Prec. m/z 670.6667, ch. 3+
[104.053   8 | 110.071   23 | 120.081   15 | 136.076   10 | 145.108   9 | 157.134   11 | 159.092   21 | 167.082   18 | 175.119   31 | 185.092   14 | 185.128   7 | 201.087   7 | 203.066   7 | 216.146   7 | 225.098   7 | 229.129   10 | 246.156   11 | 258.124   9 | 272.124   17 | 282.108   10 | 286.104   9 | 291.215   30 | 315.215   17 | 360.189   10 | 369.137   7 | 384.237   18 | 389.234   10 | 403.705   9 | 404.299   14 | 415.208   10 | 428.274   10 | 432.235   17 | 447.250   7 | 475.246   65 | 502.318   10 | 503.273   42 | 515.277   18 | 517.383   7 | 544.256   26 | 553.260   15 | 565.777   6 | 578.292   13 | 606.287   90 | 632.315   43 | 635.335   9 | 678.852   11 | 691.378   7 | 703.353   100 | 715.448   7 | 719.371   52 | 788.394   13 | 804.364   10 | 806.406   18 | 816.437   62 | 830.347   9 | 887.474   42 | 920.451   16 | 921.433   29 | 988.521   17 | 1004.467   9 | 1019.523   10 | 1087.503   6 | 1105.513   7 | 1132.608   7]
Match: (+144.10)-AVC(+57.02)MLSN(+0.98)TTAIAEAWAR [highly likely]
Modifications: an iTRAQ 4-plex tag on the N-terminus, carbamidomethylation on C3 and deamidation on N7
Formula: C83[13C]3H140N23[15N]O27S2
Mass error: -2.5 ppm
Backbone bonds with an ion: 16 of 16
Precursor neutral mass: 2008.978 Da
Residues the ladder does not order: none
Assignments:
  703.353 y6
  606.287 b4
  475.246 b3
  816.437 y7
  719.371 b5
  632.315 y5
  887.474 y8
  503.273 y4
  175.119 y1
  921.433 b7
  159.092 immonium W
  806.406 b6
  432.235 y3
  988.521 y9
  272.124 internal-AEA
  315.215 b2
  578.292 a4
  788.394 b6-H2O
  246.156 y2
  157.134 internal-AI-CO
  415.208 y3-NH3
  229.129 y2-NH3
  145.108 intact tag
  258.124 internal-AW
  1004.467 b8-H2O
  104.053 immonium M
  691.378 a5
  201.087 internal-AE
  185.128 internal-AI
  447.250 a3
  203.066 internal-SN(+0.98)
  216.146 b1
  1105.513 b9-H2O

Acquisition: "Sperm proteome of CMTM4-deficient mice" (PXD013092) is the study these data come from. Sample origin: Mus musculus. Sample details: material: sperm; itraq mix: Cmtm4 knockout and wild type. The peptides come from proteins digested with trypsin. The mass spectrometer used for acquisition was Q Exactive.